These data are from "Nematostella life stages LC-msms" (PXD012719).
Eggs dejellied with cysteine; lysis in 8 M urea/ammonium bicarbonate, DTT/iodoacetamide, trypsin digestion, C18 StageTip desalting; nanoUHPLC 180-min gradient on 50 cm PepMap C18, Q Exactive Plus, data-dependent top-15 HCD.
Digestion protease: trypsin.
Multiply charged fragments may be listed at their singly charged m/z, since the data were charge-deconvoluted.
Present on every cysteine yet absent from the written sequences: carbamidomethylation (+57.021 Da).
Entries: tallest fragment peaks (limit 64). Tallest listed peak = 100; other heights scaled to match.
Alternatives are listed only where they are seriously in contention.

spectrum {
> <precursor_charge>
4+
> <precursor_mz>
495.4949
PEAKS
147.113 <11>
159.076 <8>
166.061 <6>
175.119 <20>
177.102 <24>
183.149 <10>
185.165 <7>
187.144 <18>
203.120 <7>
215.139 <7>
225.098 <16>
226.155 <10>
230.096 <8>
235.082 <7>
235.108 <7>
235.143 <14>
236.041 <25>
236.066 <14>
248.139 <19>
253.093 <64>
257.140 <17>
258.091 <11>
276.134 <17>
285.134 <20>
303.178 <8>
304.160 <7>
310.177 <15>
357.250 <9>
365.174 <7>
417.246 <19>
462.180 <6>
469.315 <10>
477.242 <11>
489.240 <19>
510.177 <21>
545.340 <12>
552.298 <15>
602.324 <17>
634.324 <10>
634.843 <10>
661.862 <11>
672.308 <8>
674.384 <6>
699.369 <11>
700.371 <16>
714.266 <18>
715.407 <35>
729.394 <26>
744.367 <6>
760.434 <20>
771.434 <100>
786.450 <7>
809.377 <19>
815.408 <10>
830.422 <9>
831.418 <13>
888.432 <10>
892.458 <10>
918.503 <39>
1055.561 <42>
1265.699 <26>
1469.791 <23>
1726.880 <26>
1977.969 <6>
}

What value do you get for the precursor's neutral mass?
Take the m/z, subtract 1.00728, multiply what remains by 4, and you get 1977.950 Da.

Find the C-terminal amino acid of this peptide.
That is arginine (R).

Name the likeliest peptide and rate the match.
DHPCFGPIHFPEKLER
Probability: 0.99
Alternative assignments: none

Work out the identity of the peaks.
y1 (175.119), y2 (304.160), y3 (417.246), y4 (545.340), y5 (674.384), y6 (771.434), y7 (918.503), y8 (1055.561), y10 (1265.699), y11 2+ (661.862), y12 (1469.791), y13 2+ (815.408), y14 (1726.880), b2 (253.093), b4 (510.177), b6 (714.266), b2-H2O (235.082), a2 (225.098), internal-PC-CO (230.096), internal-HF-CO (257.140), internal-PC (258.091), internal-HF (285.134), internal-PCFG (462.180)

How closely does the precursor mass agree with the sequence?
Calculation gives m/z 495.4953, hence an error of -0.7 ppm.